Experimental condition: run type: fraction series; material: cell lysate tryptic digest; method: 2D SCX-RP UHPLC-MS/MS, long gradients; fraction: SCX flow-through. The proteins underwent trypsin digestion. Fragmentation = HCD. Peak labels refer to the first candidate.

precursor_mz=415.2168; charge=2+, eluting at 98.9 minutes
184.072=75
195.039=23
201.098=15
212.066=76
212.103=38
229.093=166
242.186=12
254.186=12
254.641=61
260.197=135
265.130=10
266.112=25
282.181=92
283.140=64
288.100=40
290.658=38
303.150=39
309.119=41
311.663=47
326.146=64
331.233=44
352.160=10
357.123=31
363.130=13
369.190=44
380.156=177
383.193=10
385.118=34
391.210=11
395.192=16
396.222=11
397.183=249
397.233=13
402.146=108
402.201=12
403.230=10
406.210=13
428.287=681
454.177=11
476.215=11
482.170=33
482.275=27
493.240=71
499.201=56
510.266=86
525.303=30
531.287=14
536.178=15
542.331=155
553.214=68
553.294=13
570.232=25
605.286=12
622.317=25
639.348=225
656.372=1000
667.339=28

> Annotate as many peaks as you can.
201.098 [int NN-CO], 212.103 [int NP], 229.093 [int NN], 242.186 [y2-H2O], 260.197 [y2], 282.181 [int PAI], 283.140 [int NPA], 288.100 [b2], 326.146 [int NNP], 331.233 [y3], 385.118 [b3-NH3], 396.222 [int NPAI], 397.183 [int NNPA], 402.146 [b3], 406.210 [parent-H2O++], 428.287 [y4], 482.170 [b4-NH3], 499.201 [b4], 525.303 [y5-NH3], 542.331 [y5], 553.214 [b5-NH3], 570.232 [b5], 639.348 [y6-NH3], 656.372 [y6]

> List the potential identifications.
{"[Acetyl]-MNNPAIK": 0.99}

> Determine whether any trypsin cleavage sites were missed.
Zero.

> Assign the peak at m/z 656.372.
The ion observed at m/z 656.372 is y6. It represents the last 6 residues (NNPAIK), charge 1+.